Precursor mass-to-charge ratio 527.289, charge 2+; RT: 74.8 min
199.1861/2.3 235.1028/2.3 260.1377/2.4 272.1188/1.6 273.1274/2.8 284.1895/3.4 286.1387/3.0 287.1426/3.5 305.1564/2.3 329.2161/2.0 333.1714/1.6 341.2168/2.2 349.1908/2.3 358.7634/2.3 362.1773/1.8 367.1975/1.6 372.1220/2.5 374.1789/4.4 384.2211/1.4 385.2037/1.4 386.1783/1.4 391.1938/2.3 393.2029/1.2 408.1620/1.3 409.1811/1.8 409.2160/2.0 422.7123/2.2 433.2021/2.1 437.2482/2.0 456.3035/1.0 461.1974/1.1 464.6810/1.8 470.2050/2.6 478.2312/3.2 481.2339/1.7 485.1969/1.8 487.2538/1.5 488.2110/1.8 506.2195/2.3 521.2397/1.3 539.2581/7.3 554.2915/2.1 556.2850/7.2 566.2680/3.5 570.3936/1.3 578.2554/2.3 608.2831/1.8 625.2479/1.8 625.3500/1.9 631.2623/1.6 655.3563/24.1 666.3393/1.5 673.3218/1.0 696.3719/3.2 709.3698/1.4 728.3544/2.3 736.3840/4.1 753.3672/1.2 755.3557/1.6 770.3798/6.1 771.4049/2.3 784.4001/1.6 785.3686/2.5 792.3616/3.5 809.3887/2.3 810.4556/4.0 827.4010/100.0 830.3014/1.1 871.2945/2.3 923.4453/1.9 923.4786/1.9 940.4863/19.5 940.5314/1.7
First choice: LLGDVFSFR
Confidence in the match: 99%
Chemical formula: C50H76N12O13
Share of listed intensity explained: 57%
Cleavages seen: 6 of 8
Ions assigned:
y7 827.4010
y5 655.3563
y8 940.4863
y4-NH3 539.2581
y4 556.2850
y6 770.3798
int. LGD 286.1387
y7-H2O 809.3887
y2-NH3 305.1564
y3 409.2160
int. LGDV 385.2037

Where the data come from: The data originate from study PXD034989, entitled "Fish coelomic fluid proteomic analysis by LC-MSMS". The digestion used trypsin. The spectra were recorded on timsTOF Pro.